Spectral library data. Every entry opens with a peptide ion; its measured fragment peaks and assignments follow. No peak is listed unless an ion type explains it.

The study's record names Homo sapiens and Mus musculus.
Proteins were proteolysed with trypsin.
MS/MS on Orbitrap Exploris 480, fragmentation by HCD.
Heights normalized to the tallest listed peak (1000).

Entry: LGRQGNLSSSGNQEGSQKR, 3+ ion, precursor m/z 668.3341
175.119	448 (y1)
300.132	321 (QGN internal)
545.764	362 (y10++)
575.330	1000 (y5)
589.278	380 (y11++)
632.797	955 (y12++)
689.336	584 (y13++)
704.366	477 (y6)
774.878	860 (y15++)
829.893	528 (y16-H2O++)
830.399	732 (y16-NH3++)
832.427	382 (y7)
946.468	410 (y8)
1003.499	306 (y9)
1090.525	307 (y10)
1177.565	454 (y11)
1264.600	630 (y12)
ID confidence: 0.90

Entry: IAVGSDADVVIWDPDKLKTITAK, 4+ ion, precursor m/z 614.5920
129.102	620 (y1-H2O)
130.086	296 (y1-NH3)
147.113	314 (y1)
157.132	598 (a2)
185.128	561 (b2)
218.150	256 (y2)
260.089	224 (GSD internal)
557.845	1000 (y10++)
708.390	319 (y12++)
729.339	420 (b8)
764.937	600 (y13++)
814.472	521 (y14++)
921.514	328 (y16++)
1086.578	366 (y20++)
1114.673	603 (y10)
1171.617	391 (y22++)
1415.782	391 (y12)
ID confidence: 0.99

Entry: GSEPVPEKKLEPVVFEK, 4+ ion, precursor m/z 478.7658
120.081	409 (imm(F))
127.050	219 (b2-H2O)
129.102	495 (y1-H2O)
130.086	159 (y1-NH3)
145.061	296 (b2)
147.113	234 (y1)
256.093	185 (b3-H2O)
258.145	228 (y2-H2O)
276.155	245 (y2)
359.711	122 (y6++)
423.224	365 (y3)
481.613	194 (y12+++)
522.288	231 (y4)
608.863	115 (y10++)
713.397	167 (y12-NH3++)
718.413	385 (y6)
721.914	1000 (y12++)
725.418	221 (PEKKLE internal)
829.438	112 (y7-H2O)
847.448	130 (y7)
960.539	207 (y8)
1088.639	168 (y9)
ID confidence: 0.99